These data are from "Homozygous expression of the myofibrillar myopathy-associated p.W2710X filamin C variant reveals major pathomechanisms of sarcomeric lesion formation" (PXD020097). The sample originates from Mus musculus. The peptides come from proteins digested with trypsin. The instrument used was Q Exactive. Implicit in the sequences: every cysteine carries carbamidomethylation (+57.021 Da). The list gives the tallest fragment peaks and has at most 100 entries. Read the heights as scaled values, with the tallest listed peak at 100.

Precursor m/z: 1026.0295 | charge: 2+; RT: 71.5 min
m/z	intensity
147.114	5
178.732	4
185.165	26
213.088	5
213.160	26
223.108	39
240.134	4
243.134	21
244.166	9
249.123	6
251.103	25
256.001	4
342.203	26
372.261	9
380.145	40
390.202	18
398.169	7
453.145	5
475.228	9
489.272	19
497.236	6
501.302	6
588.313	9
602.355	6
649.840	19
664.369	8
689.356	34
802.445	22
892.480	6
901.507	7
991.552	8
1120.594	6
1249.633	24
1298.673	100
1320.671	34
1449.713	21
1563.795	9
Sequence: VIEFLEAEEVEVYEKPK (0.99)
Modified residues: none | Formula: C95H147N19O31 | Error: -3.2 ppm | Organism: Mus musculus | Neutral mass: 2050.044 Da | Stretches of unproven order: V1-I2, E11-V12
Peak identities: [(1320.671, "y11"), (342.203, "b3"), (213.160, "b2"), (185.165, "a2"), (1249.633, "y10"), (1449.713, "y12"), (243.134, "internal-IE"), (489.272, "b4"), (390.202, "internal-IEF"), (244.166, "y2"), (372.261, "y3"), (664.369, "y5"), (991.552, "y8"), (892.480, "y7"), (1120.594, "y9"), (501.302, "y4"), (602.355, "b5"), (147.114, "y1")]